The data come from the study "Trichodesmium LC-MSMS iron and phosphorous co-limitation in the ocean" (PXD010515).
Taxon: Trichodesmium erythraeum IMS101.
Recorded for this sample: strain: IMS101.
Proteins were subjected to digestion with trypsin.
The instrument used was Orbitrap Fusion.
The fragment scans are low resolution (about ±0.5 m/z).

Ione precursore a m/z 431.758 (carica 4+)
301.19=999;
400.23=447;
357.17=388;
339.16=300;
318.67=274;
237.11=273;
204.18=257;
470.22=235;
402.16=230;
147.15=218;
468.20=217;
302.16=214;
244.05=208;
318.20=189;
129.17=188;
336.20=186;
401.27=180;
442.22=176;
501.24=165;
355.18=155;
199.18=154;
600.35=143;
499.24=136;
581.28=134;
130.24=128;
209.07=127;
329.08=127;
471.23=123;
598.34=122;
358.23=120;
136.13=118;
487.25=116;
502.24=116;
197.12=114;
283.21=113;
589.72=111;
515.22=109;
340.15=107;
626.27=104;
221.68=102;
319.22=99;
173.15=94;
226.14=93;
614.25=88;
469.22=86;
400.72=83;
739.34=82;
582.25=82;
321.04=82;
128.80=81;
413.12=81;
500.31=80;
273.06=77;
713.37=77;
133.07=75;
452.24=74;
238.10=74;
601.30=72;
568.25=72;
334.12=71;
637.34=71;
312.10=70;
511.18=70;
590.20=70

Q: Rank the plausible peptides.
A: DKLIQILTYHVVPGK - 99%

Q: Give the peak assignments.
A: 147.15 y1+, 204.18 y2+, 301.19 y3+, 400.23 y4+, 499.24 y5+, 400.72 y7++, 244.05 b2+, 357.17 b3+, 470.22 b4+, 598.34 b5+, 226.14 b2-H2O+, 452.24 b4-H2O+, 581.28 b5-NH3+, 136.13 imm. Y, 358.23 b3+ isotope

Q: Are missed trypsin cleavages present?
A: No cut occurred after K2, so the count is 1.

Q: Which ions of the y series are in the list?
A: y1, y2, y3, y4, y5 and y7.

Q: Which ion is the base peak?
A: Ion: y3+. m/z: 301.19. Corresponds to the last 3 residues (PGK), charge 1+.